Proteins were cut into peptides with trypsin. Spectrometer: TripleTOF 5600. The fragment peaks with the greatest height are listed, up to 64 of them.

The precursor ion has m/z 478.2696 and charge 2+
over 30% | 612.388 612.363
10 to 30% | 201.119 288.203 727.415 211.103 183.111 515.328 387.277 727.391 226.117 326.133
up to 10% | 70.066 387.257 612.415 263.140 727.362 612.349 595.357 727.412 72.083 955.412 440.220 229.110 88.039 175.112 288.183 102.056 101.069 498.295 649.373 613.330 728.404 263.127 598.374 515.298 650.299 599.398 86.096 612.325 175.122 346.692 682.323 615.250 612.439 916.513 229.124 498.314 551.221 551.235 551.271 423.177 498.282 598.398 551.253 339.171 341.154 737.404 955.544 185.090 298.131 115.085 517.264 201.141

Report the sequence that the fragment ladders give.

With m/z 478.2696 and charge 2+, the precursor has a neutral mass of 954.525 Da.

With water plus a proton (19.018) as the starting point, the y ladder from the C-terminus reads:
y1 175.122: +156.104 = R
y2 288.203: +113.081 = L/I
y3 387.277: +99.074 = V
y4 515.328: +128.051 = Q
y5 612.388: +97.060 = P
y6 727.412: +115.024 = D
Step from the final y ion to the whole peptide (MH+): 228.12 = a mass that would fit D + L/I, or E + V

Partial sequence: <228.12>DPQVLR. Each L may be isoleucine.

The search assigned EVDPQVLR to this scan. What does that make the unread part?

EV weighs 228.111, for the gap of 228.12.
Calculated mass 954.513 Da; observed 954.525 Da.

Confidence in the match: almost certain
Fragment ions:
* 612.388 = y5+
* 201.119 = a2+
* 288.203 = y2+
* 211.103 = b2-H2O+
* 515.328 = y4+
* 387.277 = y3+
* 226.117 = int(PQ)
* 326.133 = b3-H2O+
* 70.066 = imm P
* 595.357 = y5-NH3+
* 727.412 = y6+
* 72.083 = imm V
* 440.220 = int(VDPQ)
* 88.039 = imm D
* 102.056 = a1+
* 101.069 = imm Q
* 498.295 = y4-NH3+
* 728.404 = y6+ 13C
* 650.299 = b6-H2O+
* 86.096 = imm L/I
* 175.122 = y1+
* 229.124 = b2+
* 423.177 = b4-H2O+
* 551.253 = b5-H2O+
* 341.154 = int(DPQ)